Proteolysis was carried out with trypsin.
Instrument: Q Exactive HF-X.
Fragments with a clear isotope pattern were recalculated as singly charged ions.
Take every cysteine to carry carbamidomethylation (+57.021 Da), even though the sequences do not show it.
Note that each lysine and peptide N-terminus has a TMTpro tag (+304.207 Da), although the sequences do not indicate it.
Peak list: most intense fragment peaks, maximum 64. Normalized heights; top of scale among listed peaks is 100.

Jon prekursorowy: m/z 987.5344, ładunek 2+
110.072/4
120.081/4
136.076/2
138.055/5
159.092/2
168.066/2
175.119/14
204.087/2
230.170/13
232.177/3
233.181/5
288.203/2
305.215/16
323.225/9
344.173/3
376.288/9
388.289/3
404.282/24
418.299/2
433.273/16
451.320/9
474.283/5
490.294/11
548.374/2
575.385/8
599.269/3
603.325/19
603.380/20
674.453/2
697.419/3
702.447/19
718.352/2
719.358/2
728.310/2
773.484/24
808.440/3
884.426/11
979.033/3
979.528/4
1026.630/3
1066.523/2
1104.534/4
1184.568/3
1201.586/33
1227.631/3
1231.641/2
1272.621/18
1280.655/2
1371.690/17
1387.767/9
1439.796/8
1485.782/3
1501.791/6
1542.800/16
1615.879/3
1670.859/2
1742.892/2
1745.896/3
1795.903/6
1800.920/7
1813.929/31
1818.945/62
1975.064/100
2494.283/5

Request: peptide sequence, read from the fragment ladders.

The 2+ precursor ion, m/z 987.5344, has neutral mass 1973.054 Da.

The y series goes from the C-terminus, and its starting value is water plus a proton (19.018):
y1 175.119: +156.101 = R
y3 474.283: +299.164 = possibly L/I + W
y4 603.325: +129.042 = E
y5 718.352: +115.027 = D
y? 1104.534: +386.182 = residues left unassigned
y? 1201.586: +97.052 = P
y? 1272.621: +71.035 = A
y? 1371.690: +99.069 = V
From the final y ion to the full peptide (MH+): 602.37 = residues left unassigned

From a start of one proton (1.007), the b ions read from the N-terminal end:
b1 433.273: +432.266 = Q with the terminal +304.21
b2 490.294: +57.021 = G
b3 603.380: +113.086 = L/I
b4 702.447: +99.067 = V
b5 773.484: +71.037 = A
b? 1026.630: +253.146 = possibly P + R

b 1026.630 plus y 1104.534 differs from the neutral mass plus two protons by 156.10 = possibly R, or G + V
b 1026.630 plus y 718.352 differs from the neutral mass plus two protons by 230.09 = possibly E + T

The steps fix QGLVAP[gap 156.10][gap 230.09]DE[gap 299.164]R, where a mass stands for residues that they leave open. L stands for leucine or isoleucine, which have the same mass.

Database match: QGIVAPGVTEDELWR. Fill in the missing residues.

Gap 156.10 -> GV (156.090)
Gap 230.09 -> TE (230.090)
Gap 299.164 -> LW (299.163)
The peptide's calculated mass is 1973.054 Da.

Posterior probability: 99%
Fragment assignments: 159.092 is immonium W, 175.119 is y1, 305.215 is intact tag, 344.173 is y2-NH3, 433.273 is b1, 474.283 is y3, 490.294 is b2, 575.385 is a3, 599.269 is internal PGVTED, 603.325 is y4, 603.380 is b3, 674.453 is a4, 702.447 is b4, 718.352 is y5, 773.484 is b5, 1026.630 is b8, 1104.534 is y9, 1184.568 is y10-NH3, 1201.586 is y10, 1272.621 is y11, 1371.690 is y12